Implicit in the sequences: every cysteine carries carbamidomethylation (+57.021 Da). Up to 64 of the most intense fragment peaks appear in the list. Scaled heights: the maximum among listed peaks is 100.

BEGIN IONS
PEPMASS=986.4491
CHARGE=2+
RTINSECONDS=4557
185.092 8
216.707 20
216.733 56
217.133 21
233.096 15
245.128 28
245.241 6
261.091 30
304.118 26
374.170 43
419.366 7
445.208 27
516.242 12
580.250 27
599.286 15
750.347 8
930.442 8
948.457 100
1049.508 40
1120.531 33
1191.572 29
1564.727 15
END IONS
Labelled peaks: 217.13 -> int FP-CO, 233.10 -> a2, 245.13 -> int FP, 261.09 -> b2, 374.17 -> int PFE, 445.21 -> int PFEA, 516.24 -> y10-H2O²⁺, 580.25 -> y5, 750.35 -> y7, 930.44 -> y9-H2O, 948.46 -> y9, 1049.51 -> y10, 1120.53 -> y11, 1191.57 -> y12, 1564.73 -> y15
Match: EMFPFEAATPTGISASCR [fairly confident, 90%]
Modifications: only the fixed ones
Chemical formula: C85H130N22O28S2
Monoisotopic mass: 1970.8866 Da
Error: -1.5 ppm
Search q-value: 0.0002
Measured neutral mass: 1970.884 Da
Order not shown by the fragments: E1-M2, P4-E6, P10-T11, G12-I13, S14-R18

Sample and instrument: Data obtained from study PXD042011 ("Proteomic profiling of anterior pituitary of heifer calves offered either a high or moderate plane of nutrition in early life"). Sample: Bos taurus. The sample: material: anterior pituitary; time: 21 weeks of age. The digesting enzyme was trypsin. The measurements used Q Exactive HF as the mass spectrometer and HCD for fragmentation.